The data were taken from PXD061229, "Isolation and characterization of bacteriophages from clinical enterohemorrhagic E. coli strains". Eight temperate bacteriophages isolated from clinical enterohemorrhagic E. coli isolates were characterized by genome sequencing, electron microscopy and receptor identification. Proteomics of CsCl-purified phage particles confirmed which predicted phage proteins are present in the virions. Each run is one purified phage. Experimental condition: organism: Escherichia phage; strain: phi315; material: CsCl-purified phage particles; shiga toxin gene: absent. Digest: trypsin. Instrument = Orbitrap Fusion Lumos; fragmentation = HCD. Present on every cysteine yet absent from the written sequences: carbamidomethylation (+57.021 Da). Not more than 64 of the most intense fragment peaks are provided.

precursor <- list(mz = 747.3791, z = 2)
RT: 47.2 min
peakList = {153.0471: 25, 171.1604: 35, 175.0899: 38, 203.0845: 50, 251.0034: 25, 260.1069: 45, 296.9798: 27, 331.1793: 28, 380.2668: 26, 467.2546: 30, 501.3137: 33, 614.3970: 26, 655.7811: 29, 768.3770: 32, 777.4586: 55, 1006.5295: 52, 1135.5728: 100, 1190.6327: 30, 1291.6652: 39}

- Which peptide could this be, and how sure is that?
  MAGVENDYLVNIR
Match probability: 0.90
Other contenders: none found

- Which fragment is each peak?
  501.3137 is y4; 614.3970 is y5; 777.4586 is y6; 1006.5295 is y8; 1135.5728 is y9; 1291.6652 is y11; 203.0845 is b2; 260.1069 is b3; 175.0899 is a2

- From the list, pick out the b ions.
  b2 and b3.

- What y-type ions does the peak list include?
  y4, y5, y6, y8, y9 and y11.

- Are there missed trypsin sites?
  No.